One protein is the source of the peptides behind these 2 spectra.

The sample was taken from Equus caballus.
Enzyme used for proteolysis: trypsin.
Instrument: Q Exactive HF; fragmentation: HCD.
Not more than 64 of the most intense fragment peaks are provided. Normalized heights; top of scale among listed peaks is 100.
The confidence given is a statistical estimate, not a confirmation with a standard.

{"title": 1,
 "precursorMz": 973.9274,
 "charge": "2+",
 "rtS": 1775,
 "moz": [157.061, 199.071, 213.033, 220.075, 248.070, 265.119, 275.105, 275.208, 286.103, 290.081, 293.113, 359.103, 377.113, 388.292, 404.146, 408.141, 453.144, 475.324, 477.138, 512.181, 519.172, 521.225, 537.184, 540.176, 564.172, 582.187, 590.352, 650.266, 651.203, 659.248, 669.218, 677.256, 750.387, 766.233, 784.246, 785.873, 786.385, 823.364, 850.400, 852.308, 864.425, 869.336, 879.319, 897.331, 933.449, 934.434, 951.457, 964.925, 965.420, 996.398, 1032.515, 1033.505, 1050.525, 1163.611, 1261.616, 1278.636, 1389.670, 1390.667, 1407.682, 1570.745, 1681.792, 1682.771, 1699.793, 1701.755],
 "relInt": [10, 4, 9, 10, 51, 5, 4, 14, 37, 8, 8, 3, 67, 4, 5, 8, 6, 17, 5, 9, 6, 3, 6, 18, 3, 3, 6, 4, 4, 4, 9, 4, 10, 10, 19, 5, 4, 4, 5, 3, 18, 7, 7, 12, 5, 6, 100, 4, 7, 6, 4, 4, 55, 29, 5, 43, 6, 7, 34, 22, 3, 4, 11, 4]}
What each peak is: 275.21 y2 +KK, 388.29 y3 +L, 475.32 y4 +S, 590.35 y5 +D, 750.39 y6 +C[Carbamidomethyl], 864.43 y7 +N, 951.46 y8 +S, 1050.53 y9 +V, 1163.61 y10 +L, 1278.64 y11 +D, 1407.68 y12 +E, 1570.75 y13 +Y, 785.87 y13^2, 1699.79 y14 +E, 850.40 y14^2, 248.07 b2 +SC[Carbamidomethyl], 377.11 b3 +E, 540.18 b4 +Y, 669.22 b5 +E, 784.25 b6 +D, 897.33 b7 +L, 996.40 b8 +V, 933.45 y8-18, 934.43 y8-17, 1032.52 y9-18, 1033.51 y9-17, 1261.62 y11-17, 1389.67 y12-18, 1682.77 y14-17, 359.10 b3-18, 651.20 b5-18, 766.23 b6-18, 879.32 b7-18, 220.08 a2, 512.18 a4, 869.34 a7, 964.93 precursor-18^2, 965.42 precursor-17^2, 265.12 int(EY-28), 275.11 int(EY-18), 290.08 int(C[Carbamidomethyl]E), 293.11 int(EY), 408.14 int(YED), 453.14 int(C[Carbamidomethyl]EY), 477.14 int(SNC[Carbamidomethyl]D), 521.23 int(YEDL), 537.18 int(EYED), 582.19 int(C[Carbamidomethyl]EYE), 1390.67 y12-18 isotope
Top candidate: SC[Carbamidomethyl]EYEDLVSNC[Carbamidomethyl]DSLKK
Assignment confidence: secure

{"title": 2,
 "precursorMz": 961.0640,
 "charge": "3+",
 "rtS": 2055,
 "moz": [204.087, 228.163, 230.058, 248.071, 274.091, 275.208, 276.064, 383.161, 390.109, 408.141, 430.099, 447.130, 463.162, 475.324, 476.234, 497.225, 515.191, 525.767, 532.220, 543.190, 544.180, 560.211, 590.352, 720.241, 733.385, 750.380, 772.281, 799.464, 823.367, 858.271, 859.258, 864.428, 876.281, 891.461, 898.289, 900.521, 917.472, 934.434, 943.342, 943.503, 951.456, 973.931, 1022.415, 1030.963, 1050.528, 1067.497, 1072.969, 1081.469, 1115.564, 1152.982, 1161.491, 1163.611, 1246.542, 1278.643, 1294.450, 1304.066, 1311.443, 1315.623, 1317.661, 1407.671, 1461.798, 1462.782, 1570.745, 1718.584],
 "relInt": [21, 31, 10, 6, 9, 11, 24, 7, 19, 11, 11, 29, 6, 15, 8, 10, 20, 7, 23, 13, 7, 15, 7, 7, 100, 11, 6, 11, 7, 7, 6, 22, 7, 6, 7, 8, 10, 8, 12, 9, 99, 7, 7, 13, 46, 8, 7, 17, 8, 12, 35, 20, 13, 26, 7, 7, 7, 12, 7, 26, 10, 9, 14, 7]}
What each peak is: 275.21 y2 +KK, 475.32 y4 +SL, 590.35 y5 +D, 750.38 y6 +C[Carbamidomethyl], 864.43 y7 +N, 951.46 y8 +S, 476.23 y8^2, 1050.53 y9 +V, 525.77 y9^2, 1163.61 y10 +L, 1278.64 y11 +D, 1407.67 y12 +E, 1570.75 y13 +Y, 973.93 y16^2 +SC[Carbamidomethyl]E, 1081.47 y18^2 +TN, 1161.49 y19^2 +C[Carbamidomethyl], 1246.54 y21^2 +GL, 276.06 b2 +C[Carbamidomethyl]D, 390.11 b3 +N, 447.13 b4 +G, 560.21 b5 +L, 720.24 b6 +C[Carbamidomethyl], 1311.44 b11, 1718.58 b14 +YED, 934.43 y8-17, 1072.97 y18-17^2, 1152.98 y19-17^2, 430.10 b4-17, 543.19 b5-17, 248.07 a2, 532.22 a5, 408.14 int(YED), 463.16 int(C[Carbamidomethyl]TNS)
Top candidate: C[Carbamidomethyl]DNGLC[Carbamidomethyl]TNSC[Carbamidomethyl]EYEDLVSNC[Carbamidomethyl]DSLKK
Assignment confidence: secure

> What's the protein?
Cysteine-rich secretory protein 3 (CRISP3, O19010).

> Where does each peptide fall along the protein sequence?
CDNGLCTNSCEYEDLVSNCDSLKK (198-221), SCEYEDLVSNCDSLKK (206-221).

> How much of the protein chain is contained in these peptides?
A total of 24 of 245 residues (10%).